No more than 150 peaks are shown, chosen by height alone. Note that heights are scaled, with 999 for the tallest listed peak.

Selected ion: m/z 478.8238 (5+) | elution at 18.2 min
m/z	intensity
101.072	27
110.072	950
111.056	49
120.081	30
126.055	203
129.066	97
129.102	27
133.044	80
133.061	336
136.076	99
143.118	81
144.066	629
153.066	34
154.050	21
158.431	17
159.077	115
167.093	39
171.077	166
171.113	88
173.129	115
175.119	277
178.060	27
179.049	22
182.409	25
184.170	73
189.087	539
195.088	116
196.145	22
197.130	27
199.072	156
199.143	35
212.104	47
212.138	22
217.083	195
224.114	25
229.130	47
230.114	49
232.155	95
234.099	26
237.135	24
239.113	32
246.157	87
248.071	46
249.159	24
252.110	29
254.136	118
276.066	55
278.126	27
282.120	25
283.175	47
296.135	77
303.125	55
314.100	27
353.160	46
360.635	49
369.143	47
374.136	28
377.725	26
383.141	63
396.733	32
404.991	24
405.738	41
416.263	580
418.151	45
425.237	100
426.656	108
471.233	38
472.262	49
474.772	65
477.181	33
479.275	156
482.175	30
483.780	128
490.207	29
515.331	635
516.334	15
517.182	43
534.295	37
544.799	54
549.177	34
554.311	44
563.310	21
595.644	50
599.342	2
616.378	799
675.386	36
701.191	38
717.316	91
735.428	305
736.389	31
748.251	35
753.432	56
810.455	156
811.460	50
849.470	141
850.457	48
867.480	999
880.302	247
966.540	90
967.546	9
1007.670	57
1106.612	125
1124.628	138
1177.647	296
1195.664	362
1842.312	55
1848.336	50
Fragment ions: 175.119: y1, 246.157: y2, 416.263: y4, 515.331: y5, 616.378: y6, 753.432: y7, 810.455: y8, 405.738: y8^2, 867.480: y9, 966.540: y10, 483.780: y10^2, 534.295: y11^2, 1124.628: y12, 1195.664: y13, 217.083: b2, 229.130: y2-17, 599.342: y6-17, 735.428: y7-18, 396.733: y8-18^2, 849.470: y9-18, 850.457: y9-17, 425.237: y9-18^2, 474.772: y10-18^2, 1106.612: y12-18, 1177.647: y13-18, 199.072: b2-18, 314.100: b3-18, 189.087: a2, 101.072: int. AG-28, 129.066: int. AG, 143.118: int. VA-28, 159.077: int. GT, 167.093: int. GH-28, 171.113: int. VA, 195.088: int. GH, 212.104: int. AGT-18, 230.114: int. AGT, 237.135: int. HV, 239.113: int. TH, 248.071: int. DC[+57.0215]-28, 252.110: int. GHG, 276.066: int. DC[+57.0215], 278.126: int. HGT-18, 296.135: int. HGT, 353.160: int. GHGT, 110.072: imm H, 133.044: imm C(cam), 516.334: y5 isotope, 811.460: y8 isotope, 967.546: y10 isotope
Suggested sequence: DTDC[+57.0215]N[+0.9840]GHGTHVAGTVGGHTVGIAR
ID confidence: good, 90%
PTMs: carbamidomethylation on C4 and deamidation on N5; Elemental formula: C96H152N34O36S; Protein's organism: Acanthamoeba castellanii; Measured neutral mass: 2389.083 Da

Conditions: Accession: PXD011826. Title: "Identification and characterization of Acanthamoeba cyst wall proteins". Taxonomy: Acanthamoeba castellanii str. Neff. Conditions of this sample: strain: Neff; material: purified mature cyst walls. Enzyme used for proteolysis: trypsin.